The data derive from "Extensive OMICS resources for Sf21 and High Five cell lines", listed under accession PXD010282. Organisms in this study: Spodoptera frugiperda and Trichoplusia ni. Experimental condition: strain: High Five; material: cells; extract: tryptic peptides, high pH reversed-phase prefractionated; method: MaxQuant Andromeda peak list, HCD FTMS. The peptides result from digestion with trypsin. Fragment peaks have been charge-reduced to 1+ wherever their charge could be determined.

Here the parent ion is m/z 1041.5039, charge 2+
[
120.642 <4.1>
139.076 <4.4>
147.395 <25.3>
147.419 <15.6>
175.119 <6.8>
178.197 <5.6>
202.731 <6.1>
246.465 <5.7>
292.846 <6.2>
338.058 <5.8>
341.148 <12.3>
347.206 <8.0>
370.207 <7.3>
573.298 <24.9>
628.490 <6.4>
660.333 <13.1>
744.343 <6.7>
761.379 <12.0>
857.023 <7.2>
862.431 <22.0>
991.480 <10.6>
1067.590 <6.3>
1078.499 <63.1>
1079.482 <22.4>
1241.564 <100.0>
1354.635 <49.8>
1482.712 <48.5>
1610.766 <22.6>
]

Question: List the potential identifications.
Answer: AESALQQLYSETTSPEATR
Certainty: 0.99

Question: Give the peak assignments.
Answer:
  175.119 y1
  341.148 b4-H2O
  347.206 y3
  370.207 internal LQQ
  573.298 y5
  660.333 y6
  744.343 y7-NH3
  761.379 y7
  862.431 y8
  991.480 y9
  1078.499 y10
  1241.564 y11
  1354.635 y12
  1482.712 y13
  1610.766 y14

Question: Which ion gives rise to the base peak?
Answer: The ion y11 gives the peak at m/z 1241.564; it corresponds to the last 11 residues (YSETTSPEATR), charge 1+.

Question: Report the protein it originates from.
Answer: Mesoderm induction early response protein 1 (LOC113497280, A0A7E5VWS5, Trichoplusia ni), residues 106 to 124.

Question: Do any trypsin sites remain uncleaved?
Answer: Missed sites: 0.